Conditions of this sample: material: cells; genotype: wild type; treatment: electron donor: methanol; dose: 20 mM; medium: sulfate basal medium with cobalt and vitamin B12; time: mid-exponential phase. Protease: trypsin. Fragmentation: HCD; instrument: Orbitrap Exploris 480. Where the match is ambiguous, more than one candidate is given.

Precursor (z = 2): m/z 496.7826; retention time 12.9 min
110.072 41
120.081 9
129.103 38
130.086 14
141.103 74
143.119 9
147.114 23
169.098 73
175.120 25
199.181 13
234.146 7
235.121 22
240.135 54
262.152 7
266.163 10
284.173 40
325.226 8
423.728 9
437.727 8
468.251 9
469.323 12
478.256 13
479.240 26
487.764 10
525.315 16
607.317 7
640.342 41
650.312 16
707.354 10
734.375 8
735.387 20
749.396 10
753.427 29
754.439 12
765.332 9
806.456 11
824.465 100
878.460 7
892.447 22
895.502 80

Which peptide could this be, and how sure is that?
PAAIDQLHK 0.99

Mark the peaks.
imm(H) at 110.072; y1-H2O+ at 129.103; y1-NH3+ at 130.086; a2+ at 141.103; y1+ at 147.114; b2+ at 169.098; b3+ at 240.135; y2-H2O+ at 266.163; y2+ at 284.173; b8++ at 423.728; b5+ at 468.251; y4+ at 525.315; y5+ at 640.342; y6+ at 753.427; y7-H2O+ at 806.456; y7+ at 824.465; y8+ at 895.502

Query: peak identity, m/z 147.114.
Peak at m/z 147.114, assigned y1+: the last residue (K), charge 1+.

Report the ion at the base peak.
m/z 824.465 is assigned as y7+, that is, the last 7 residues (AIDQLHK), charge 1+.

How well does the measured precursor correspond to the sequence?
The calculated value is m/z 496.7798, and the resulting error is +5.6 ppm.

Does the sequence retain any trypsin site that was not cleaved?
Missed cleavages: none.